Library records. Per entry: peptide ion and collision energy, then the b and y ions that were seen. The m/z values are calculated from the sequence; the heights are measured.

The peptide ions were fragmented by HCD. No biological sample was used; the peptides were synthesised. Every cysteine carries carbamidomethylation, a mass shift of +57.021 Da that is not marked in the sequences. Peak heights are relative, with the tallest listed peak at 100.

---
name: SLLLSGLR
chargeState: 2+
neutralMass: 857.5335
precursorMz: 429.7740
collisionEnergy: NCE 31
mz: [175.119, 201.123, 273.174, 288.203, 314.207, 329.716, 345.224, 427.292, 432.257, 545.341, 658.425, 771.509]
intensity: [11, 62, 1, 1, 15, 1, 11, 1, 73, 87, 100, 1]
ion: ["y1", "b2", "y5 2+", "y2", "b3", "y6 2+", "y3", "b4", "y4", "y5", "y6", "y7"]

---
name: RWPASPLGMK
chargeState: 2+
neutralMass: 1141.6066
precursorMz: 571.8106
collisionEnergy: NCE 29
mz: [147.113, 278.153, 335.175, 343.188, 348.185, 511.278, 545.312, 598.310, 703.381, 800.433, 808.446, 865.468, 986.513, 996.508]
intensity: [95, 18, 43, 9, 10, 8, 26, 55, 15, 32, 37, 100, 29, 81]
ion: ["y1", "y2", "y3", "b2", "b6 2+", "b4", "y5", "b5", "y7", "y8", "b7", "b8", "y9", "b9"]

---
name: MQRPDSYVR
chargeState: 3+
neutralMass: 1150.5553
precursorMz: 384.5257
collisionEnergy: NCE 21
mz: [175.119, 208.607, 219.129, 260.106, 262.645, 274.187, 314.647, 358.163, 368.685, 437.251, 446.735, 510.765, 524.283, 639.310, 715.319, 736.362]
intensity: [2, 2, 1, 2, 1, 3, 1, 1, 2, 3, 28, 100, 6, 1, 1, 2]
ion: ["y1", "b3 2+", "y3 2+", "b2", "y4 2+", "y2", "b5 2+", "b6 2+", "y6 2+", "y3", "y7 2+", "y8 2+", "y4", "y5", "b6", "y6"]

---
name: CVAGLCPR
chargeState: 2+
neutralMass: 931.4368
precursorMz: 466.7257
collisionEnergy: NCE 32
mz: [175.119, 260.106, 272.172, 273.147, 331.143, 337.176, 388.165, 432.202, 545.286, 602.308, 673.345, 772.413]
intensity: [2, 14, 5, 1, 5, 1, 1, 6, 4, 29, 100, 6]
ion: ["y1", "b2", "y2", "y4 2+", "b3", "y6 2+", "b4", "y3", "y4", "y5", "y6", "y7"]

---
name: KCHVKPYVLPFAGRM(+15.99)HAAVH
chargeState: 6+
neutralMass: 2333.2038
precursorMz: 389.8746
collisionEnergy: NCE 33
mz: [156.077, 199.113, 213.600, 255.145, 263.134, 289.133, 305.162, 322.496, 326.182, 327.181, 338.185, 371.519, 375.708, 397.219, 403.870, 426.192, 447.722, 457.239, 483.240, 506.773, 525.260, 534.278, 556.775, 563.315, 605.301, 653.355, 750.408, 913.471]
intensity: [100, 1, 1, 13, 1, 3, 1, 1, 6, 2, 1, 3, 2, 5, 18, 4, 4, 9, 17, 13, 17, 1, 14, 1, 2, 4, 1, 1]
ion: ["y1", "y4 2+", "b3 2+", "y2", "b4 2+", "b2", "b7 3+", "y9 3+", "y3", "b5 2+", "b8 3+", "y10 3+", "b6 2+", "y4", "y11 3+", "b3", "y8 2+", "b7 2+", "y9 2+", "b8 2+", "b4", "y5", "y10 2+", "b9 2+", "y11 2+", "b5", "b6", "b7"]

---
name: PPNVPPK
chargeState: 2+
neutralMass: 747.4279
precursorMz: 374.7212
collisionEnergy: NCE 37
mz: [147.113, 195.113, 244.166, 309.156, 326.195, 341.218, 408.224, 440.287, 505.277, 554.330, 651.382]
intensity: [15, 9, 46, 30, 4, 100, 81, 5, 3, 2, 8]
ion: ["y1", "b2", "y2", "b3", "y6 2+", "y3", "b4", "y4", "b5", "y5", "y6"]

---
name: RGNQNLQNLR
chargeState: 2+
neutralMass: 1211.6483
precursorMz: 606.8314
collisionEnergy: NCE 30
mz: [175.119, 288.203, 328.173, 342.183, 402.246, 406.212, 456.231, 463.234, 519.776, 570.274, 643.389, 683.358, 811.417, 885.490, 925.460, 999.533, 1038.544, 1056.554]
intensity: [100, 7, 6, 20, 7, 7, 5, 9, 9, 22, 18, 34, 52, 6, 58, 7, 49, 75]
ion: ["y1", "y2", "b3", "b6 2+", "y3", "b7 2+", "b4", "b8 2+", "b9 2+", "b5", "y5", "b6", "b7", "y7", "b8", "y8", "b9", "y9"]

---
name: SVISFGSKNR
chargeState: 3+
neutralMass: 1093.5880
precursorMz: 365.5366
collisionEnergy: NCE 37
mz: [175.119, 187.108, 209.132, 252.648, 281.159, 289.162, 354.693, 398.209, 417.257, 504.285, 504.289, 561.310, 708.379, 795.411]
intensity: [22, 11, 1, 5, 15, 11, 17, 11, 10, 20, 20, 100, 32, 47]
ion: ["y1", "b2", "y3 2+", "y4 2+", "y5 2+", "y2", "y6 2+", "y7 2+", "y3", "y9 2+", "y4", "y5", "y6", "y7"]

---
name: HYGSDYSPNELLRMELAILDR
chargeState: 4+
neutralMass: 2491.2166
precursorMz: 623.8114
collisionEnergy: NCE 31
mz: [175.119, 258.661, 290.146, 301.130, 403.230, 405.656, 445.183, 516.314, 558.813, 560.210, 561.647, 587.351, 590.657, 615.355, 671.897, 700.435, 723.273, 736.419, 793.440, 810.305, 841.967, 885.483, 896.902, 988.962]
intensity: [12, 6, 3, 8, 16, 9, 2, 17, 4, 36, 72, 18, 4, 26, 25, 9, 36, 38, 57, 37, 100, 11, 8, 5]
ion: ["y1", "y4 2+", "y2", "b2", "y3", "b7 2+", "b4", "y4", "y9 2+", "b5", "y14 3+", "y5", "y15 3+", "y10 2+", "y11 2+", "y6", "b6", "y12 2+", "y13 2+", "b7", "y14 2+", "y15 2+", "b15 2+", "b17 2+"]

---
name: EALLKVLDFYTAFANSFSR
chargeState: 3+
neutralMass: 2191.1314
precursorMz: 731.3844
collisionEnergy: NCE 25
mz: [175.119, 201.087, 314.171, 409.219, 496.251, 596.834, 610.294, 647.358, 681.331, 682.877, 828.400, 882.529, 899.437, 1000.485, 1029.598, 1192.661, 1364.746]
intensity: [12, 12, 11, 9, 13, 11, 63, 10, 85, 11, 100, 10, 45, 38, 38, 20, 8]
ion: ["y1", "b2", "b3", "y3", "y4", "b10 2+", "y5", "b11 2+", "y6", "b12 2+", "y7", "b8", "y8", "y9", "b9", "b10", "b12"]

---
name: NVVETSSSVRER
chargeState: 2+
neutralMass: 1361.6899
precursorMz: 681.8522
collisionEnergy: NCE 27
mz: [175.119, 214.119, 304.162, 313.187, 410.717, 442.230, 460.263, 461.241, 525.762, 543.277, 559.331, 575.297, 624.831, 646.363, 733.395, 820.427, 903.442, 921.475, 1050.517, 1059.543, 1149.586, 1188.585]
intensity: [72, 100, 7, 45, 7, 18, 5, 83, 16, 6, 6, 90, 21, 9, 13, 18, 6, 32, 41, 9, 34, 50]
ion: ["y1", "b2", "y2", "b3", "y7 2+", "b4", "y3", "y8 2+", "y9 2+", "b5", "y4", "y10 2+", "y11 2+", "y5", "y6", "y7", "b9", "y8", "y9", "b10", "y10", "b11"]